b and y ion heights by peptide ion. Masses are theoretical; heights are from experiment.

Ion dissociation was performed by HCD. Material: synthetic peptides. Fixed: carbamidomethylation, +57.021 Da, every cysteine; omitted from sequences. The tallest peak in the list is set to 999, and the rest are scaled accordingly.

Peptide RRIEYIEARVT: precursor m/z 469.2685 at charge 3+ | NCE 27
```text
(120.066 234) "y1"
(157.108 92) "b2 2+"
(213.650 31) "b3 2+"
(219.134 82) "y2"
(278.172 775) "b4 2+"
(313.210 10) "b2"
(344.703 51) "y6 2+"
(359.703 184) "b5 2+"
(375.235 20) "y3"
(416.245 194) "b6 2+"
(426.235 20) "y7 2+"
(446.272 703) "y4"
(480.767 999) "b7 2+"
(516.285 122) "b8 2+"
(575.315 591) "y5"
(625.349 20) "y10 2+"
(688.399 173) "y6"
(718.399 10) "b5"
(851.462 184) "y7"
(980.505 20) "y8"
(1093.589 20) "y9"
```

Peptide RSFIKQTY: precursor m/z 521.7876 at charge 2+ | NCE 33
```text
(182.081 350) "y1"
(244.140 10) "b2"
(283.129 450) "y2"
(316.698 10) "b5 2+"
(380.727 360) "b6 2+"
(391.209 160) "b3"
(411.187 40) "y3"
(431.251 390) "b7 2+"
(504.293 699) "b4"
(539.282 50) "y4"
(632.388 999) "b5"
(760.446 390) "b6"
(861.494 20) "b7"
```

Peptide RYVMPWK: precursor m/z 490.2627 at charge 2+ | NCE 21
```text
(147.113 599) "y1"
(324.170 90) "b5 2+"
(333.192 60) "y2"
(417.210 50) "b6 2+"
(419.240 100) "b3"
(430.245 340) "y3"
(550.281 879) "b4"
(561.285 70) "y4"
(647.333 70) "b5"
(823.417 60) "y6"
(833.413 999) "b6"
```

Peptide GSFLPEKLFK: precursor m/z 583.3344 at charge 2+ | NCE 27
```text
(145.061 10) "b2"
(147.113 50) "y1"
(292.129 250) "b3"
(294.181 40) "y2"
(381.231 60) "y6 2+"
(405.213 80) "b4"
(407.265 20) "y3"
(437.773 70) "y7 2+"
(511.308 80) "y8 2+"
(535.360 30) "y4"
(554.824 30) "y9 2+"
(664.403 20) "y5"
(761.456 999) "y6"
(872.488 50) "b8"
(874.540 120) "y7"
(1019.556 60) "b9"
(1021.608 40) "y8"
```

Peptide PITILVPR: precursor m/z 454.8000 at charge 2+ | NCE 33
```text
(175.119 70) "y1"
(211.144 180) "b2"
(272.172 100) "y2"
(312.192 110) "b3"
(371.240 80) "y3"
(425.276 20) "b4"
(484.324 250) "y4"
(597.408 190) "y5"
(698.456 999) "y6"
(811.540 190) "y7"
```

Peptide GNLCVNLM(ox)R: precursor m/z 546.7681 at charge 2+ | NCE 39
```text
(172.072 999) "b2"
(175.119 278) "y1"
(285.156 379) "b3"
(322.154 101) "y2"
(404.694 25) "y6 2+"
(435.238 101) "y3"
(549.281 367) "y4"
(648.350 379) "y5"
(808.380 253) "y6"
(921.464 25) "y7"
```

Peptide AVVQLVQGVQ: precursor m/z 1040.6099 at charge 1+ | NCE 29
```text
(147.076 80) "y1"
(171.113 100) "b2"
(246.145 40) "y2"
(270.181 160) "b3"
(303.166 80) "y3"
(398.240 440) "b4"
(431.225 320) "y4"
(511.324 999) "b5"
(530.293 120) "y5"
(610.392 430) "b6"
(795.472 370) "b8"
```

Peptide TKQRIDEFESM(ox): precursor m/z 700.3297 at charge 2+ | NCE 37
```text
(166.053 999) "y1"
(230.150 70) "b2"
(253.085 859) "y2"
(358.208 50) "b3"
(371.714 40) "b6 2+"
(436.235 60) "b7 2+"
(509.769 60) "b8 2+"
(514.310 180) "b4"
(574.291 50) "b9 2+"
(617.807 20) "b10 2+"
(627.394 70) "b5"
(742.421 609) "b6"
(871.463 519) "b7"
(1018.532 280) "b8"
(1147.574 519) "b9"
(1170.510 30) "y9"
(1234.606 80) "b10"
```

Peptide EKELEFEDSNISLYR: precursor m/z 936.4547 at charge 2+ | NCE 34
```text
(175.119 417) "y1"
(258.145 417) "b2"
(338.182 215) "y2"
(387.187 873) "b3"
(451.266 126) "y3"
(500.271 164) "b4"
(538.298 443) "y4"
(629.314 89) "b5"
(651.382 126) "y5"
(765.425 139) "y6"
(776.383 38) "b6"
(852.457 999) "y7"
(871.933 38) "y14 2+"
(967.484 557) "y8"
(1096.527 594) "y9"
(1243.595 974) "y10"
(1372.638 619) "y11"
(1485.722 417) "y12"
(1614.765 278) "y13"
```

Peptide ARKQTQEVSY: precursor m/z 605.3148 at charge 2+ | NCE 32
```text
(182.081 549) "y1"
(228.146 120) "b2"
(269.113 999) "y2"
(293.177 40) "b5 2+"
(356.240 70) "b3"
(368.182 50) "y3"
(421.728 500) "b7 2+"
(471.262 669) "b8 2+"
(484.299 150) "b4"
(514.778 390) "b9 2+"
(585.347 160) "b5"
(713.405 330) "b6"
(842.448 949) "b7"
(941.516 549) "b8"
(1028.548 110) "b9"
```